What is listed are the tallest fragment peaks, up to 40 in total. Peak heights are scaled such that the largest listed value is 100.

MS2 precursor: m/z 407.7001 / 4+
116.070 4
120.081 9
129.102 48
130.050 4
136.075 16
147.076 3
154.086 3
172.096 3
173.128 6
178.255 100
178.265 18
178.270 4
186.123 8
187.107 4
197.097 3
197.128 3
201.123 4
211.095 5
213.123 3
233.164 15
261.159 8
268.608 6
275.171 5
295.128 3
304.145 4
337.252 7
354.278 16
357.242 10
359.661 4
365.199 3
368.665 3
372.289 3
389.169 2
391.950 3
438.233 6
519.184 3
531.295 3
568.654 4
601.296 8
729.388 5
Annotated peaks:
* 275.171 = y3
* 438.233 = y4
* 601.296 = y5
* 729.388 = y6
* 365.199 = y6++
* 201.123 = y2-NH3
* 136.075 = immonium Y
Ranking:
- M(ox)AEHDVTVKYYGKA | 90%
Mods: oxidation on M1
Formula: C72H110N18O23S
Matched intensity: 13%
Bond coverage: 4 of 13
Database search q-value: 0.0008
Measured neutral mass: 1626.771 Da

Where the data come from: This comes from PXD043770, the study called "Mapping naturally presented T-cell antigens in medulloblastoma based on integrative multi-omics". The sample analysed here came from Homo sapiens. Conditions of this sample: material: brain tumor tissue; clinical group: medulloblastoma; extract: HLA class II immunoprecipitation (Tü39 and L243). Keep in mind that nobody digested this sample with a protease before measuring it. Data were collected with HCD fragmentation on Orbitrap Fusion Lumos.